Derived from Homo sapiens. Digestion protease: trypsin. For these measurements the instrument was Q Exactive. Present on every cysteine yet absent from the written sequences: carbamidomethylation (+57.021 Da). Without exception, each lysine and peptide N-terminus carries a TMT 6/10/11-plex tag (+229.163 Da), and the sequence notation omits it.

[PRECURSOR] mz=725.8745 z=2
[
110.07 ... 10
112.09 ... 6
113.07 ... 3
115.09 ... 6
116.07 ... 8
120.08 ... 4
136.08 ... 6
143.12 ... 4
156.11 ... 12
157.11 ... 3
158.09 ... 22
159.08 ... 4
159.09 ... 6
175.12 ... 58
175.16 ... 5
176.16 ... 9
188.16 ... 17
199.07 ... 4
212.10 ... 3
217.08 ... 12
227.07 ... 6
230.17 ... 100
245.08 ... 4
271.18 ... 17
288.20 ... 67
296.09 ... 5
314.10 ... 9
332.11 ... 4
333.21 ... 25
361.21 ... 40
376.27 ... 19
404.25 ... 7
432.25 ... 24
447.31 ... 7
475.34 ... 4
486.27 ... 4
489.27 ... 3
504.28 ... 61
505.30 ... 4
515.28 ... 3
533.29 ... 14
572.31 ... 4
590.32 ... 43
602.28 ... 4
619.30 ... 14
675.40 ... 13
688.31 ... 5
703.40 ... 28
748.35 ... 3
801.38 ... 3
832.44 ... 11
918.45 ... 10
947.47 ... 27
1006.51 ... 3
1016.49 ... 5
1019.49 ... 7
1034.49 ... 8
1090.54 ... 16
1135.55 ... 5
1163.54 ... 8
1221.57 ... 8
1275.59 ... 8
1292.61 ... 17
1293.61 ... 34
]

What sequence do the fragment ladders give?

The neutral mass of the precursor (m/z 725.8745, 2+) is 1449.734 Da.

Series: y; read from: C-terminus; start: water plus a proton (19.018):
y1 175.12: +156.10 = R
y2 288.20: +113.08 = L/I
y4 504.28: +216.08 = a gap consistent with D + T, or E + S
y5 619.30: +115.02 = D
y6 748.35: +129.05 = E
y8 918.45: +170.10 = a gap consistent with A + V, or G + L/I
y9 1019.49: +101.04 = T
y10 1090.54: +71.05 = A
Difference between MH+ and the last y ion: 360.20 = M with the terminal +229.16

b series, reading in from the N-terminus, initial value a proton (1.007):
b1 361.21: +360.20 = M with the terminal +229.16
b2 432.25: +71.04 = A
b3 533.29: +101.04 = T
b4 590.32: +57.03 = G
b5 703.40: +113.08 = L/I
b6 832.44: +129.04 = E
b7 947.47: +115.03 = D
b8 1034.49: +87.02 = S
b9 1163.54: +129.05 = E
From the end of the b ladder to the whole peptide (MH+, less water): 269.19 = a gap consistent with L/I + R

Match = MATGIEDSELR, mass (calc.) = 1449.734 Da. Caveat: nothing in these steps tells L from I.

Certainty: 99%
Marked peaks:
m/z 112.09: Imm-R-NH3
m/z 157.11: y1-H2O
m/z 158.09: y1-NH3
m/z 159.08: int(TG)
m/z 175.12: y1
m/z 199.07: int(SE-H2O)
m/z 217.08: int(SE)
m/z 227.07: int(ED-H2O)
m/z 230.17: tag ion
m/z 245.08: int(ED)
m/z 271.18: y2-NH3
m/z 288.20: y2
m/z 314.10: int(EDS-H2O)
m/z 332.11: int(EDS)
m/z 333.21: a1
m/z 361.21: b1
m/z 404.25: a2
m/z 432.25: b2
m/z 486.27: y4-H2O
m/z 504.28: y4
m/z 505.30: a3
m/z 515.28: b3-H2O
m/z 533.29: b3
m/z 572.31: b4-H2O
m/z 590.32: b4
m/z 602.28: y5-NH3
m/z 619.30: y5
m/z 675.40: a5
m/z 703.40: b5
m/z 748.35: y6
m/z 832.44: b6
m/z 918.45: y8
m/z 947.47: b7
m/z 1006.51: a8
m/z 1016.49: b8-H2O
m/z 1019.49: y9
m/z 1034.49: b8
m/z 1090.54: y10
m/z 1135.55: a9
m/z 1163.54: b9